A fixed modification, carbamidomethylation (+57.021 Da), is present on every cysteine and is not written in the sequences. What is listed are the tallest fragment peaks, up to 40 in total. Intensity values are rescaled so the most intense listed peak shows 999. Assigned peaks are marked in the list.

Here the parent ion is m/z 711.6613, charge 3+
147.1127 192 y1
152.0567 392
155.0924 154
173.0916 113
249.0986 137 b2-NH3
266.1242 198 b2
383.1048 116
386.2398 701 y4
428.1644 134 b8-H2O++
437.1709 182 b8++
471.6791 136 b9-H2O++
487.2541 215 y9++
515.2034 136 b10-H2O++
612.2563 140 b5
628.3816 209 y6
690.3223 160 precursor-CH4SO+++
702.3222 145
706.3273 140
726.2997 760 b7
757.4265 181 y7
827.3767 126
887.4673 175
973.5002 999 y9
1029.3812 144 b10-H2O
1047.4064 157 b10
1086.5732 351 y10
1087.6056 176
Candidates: {"HQQMSGGM[Oxidation]SSLSEENKPAAK": "fairly confident, 90%", "HQQM[Oxidation]SGGMSSLSEENKPAAK": "doubtful, 5%"}
Same sequence; the site is what is uncertain.
Modifications: oxidation on M8
Calculated mass: 2131.9627 Da
Error: -0.3 ppm
Matched intensity: 77%
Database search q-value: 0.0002
Protein's organism: Photorhabdus laumondii
Measured neutral mass: 2131.962 Da
Order not shown by the fragments: H1-Q2, Q3-S5, S12-E13, N15-K16, P17-A19

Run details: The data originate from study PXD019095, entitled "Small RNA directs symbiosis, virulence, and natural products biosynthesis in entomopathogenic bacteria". The sample originates from Photorhabdus laumondii. Protease: trypsin. Data were collected on Q Exactive.